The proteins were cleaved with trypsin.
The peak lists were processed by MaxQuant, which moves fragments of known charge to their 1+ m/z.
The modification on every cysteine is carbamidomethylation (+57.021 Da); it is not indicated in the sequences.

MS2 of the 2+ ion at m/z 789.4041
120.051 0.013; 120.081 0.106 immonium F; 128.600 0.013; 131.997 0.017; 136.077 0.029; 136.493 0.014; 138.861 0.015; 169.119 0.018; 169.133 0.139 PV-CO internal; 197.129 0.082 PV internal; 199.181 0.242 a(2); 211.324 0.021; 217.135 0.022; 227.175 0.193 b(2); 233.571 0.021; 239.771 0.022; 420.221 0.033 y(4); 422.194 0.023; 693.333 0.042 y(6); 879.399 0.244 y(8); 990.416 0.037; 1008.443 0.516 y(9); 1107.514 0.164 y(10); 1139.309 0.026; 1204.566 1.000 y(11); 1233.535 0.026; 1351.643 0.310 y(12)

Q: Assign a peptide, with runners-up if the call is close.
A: IIFPVEGECLTSGR (0.99)

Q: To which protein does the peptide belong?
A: Inhibin beta B chain (LOC118281900, A0A9R0DYD5, Spodoptera frugiperda), residues 103 to 116; number of other genes with the same peptide: 1.